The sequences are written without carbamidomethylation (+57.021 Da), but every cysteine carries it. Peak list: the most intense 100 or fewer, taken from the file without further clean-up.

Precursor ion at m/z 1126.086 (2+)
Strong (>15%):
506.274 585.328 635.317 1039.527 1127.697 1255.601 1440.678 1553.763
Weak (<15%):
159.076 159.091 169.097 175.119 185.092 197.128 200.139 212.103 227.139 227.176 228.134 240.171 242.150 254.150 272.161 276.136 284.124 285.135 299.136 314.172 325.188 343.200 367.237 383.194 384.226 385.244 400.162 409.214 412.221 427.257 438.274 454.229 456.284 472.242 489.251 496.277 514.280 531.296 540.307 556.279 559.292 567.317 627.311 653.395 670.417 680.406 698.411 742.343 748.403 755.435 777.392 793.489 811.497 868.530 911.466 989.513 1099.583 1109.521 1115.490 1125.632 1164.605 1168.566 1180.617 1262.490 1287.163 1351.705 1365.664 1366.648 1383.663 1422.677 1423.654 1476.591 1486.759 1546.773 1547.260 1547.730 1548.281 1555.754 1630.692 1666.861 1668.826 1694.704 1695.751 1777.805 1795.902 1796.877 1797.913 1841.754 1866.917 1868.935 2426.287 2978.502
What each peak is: 175.12 y1, 506.27 y4, 635.32 y5, 748.40 y6, 911.47 y7, 1039.53 y9, 1168.57 y10, 1255.60 y11, 1383.66 y12, 1440.68 y13, 1553.76 y14, 777.39 y14^2+, 1666.86 y15, 1795.90 y16, 1866.92 y17, 159.08 b2, 272.16 b3, 385.24 b4, 456.28 b5, 585.33 b6, 698.41 b7, 811.50 b8, 489.25 y4-NH3, 1365.66 y12-H2O, 1366.65 y12-NH3, 1422.68 y13-H2O, 1423.65 y13-NH3, 254.15 b3-H2O, 367.24 b4-H2O, 438.27 b5-H2O, 567.32 b6-H2O, 680.41 b7-H2O, 793.49 b8-H2O, 1486.76 b15-NH3, 670.42 a7, 185.09 int(PS), 227.18 int(LL), 314.17 int(LAE), 427.26 int(LLAE)
Putative peptide: SALLAELLGQSEGAYIEPSFR
Assignment confidence: very strong
Also possible: -
Mods: none | Molecular formula: C101H159N25O33 | Monoisotopic mass: 2250.1532 Da | Bond coverage: 16 of 20 | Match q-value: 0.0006 | From protein: Maltose O-acetyltransferase (maa, A0A7H8UJY1) | Neutral mass: 2250.157 Da | Stretches of unproven order: S1-A2, G13-A14, P18-F20

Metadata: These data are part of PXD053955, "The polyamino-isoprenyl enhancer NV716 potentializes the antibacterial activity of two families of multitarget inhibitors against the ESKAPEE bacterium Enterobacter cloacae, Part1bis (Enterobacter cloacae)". Derived from Enterobacter cloacae. Conditions of this sample: strain: ATCC 23355; material: cell lysate; extract: streptavidin enrichment of click-labelled proteins. The proteins underwent trypsin digestion. Spectrometer: Q Exactive Plus. Note that fragments of known charge are reported as if singly charged.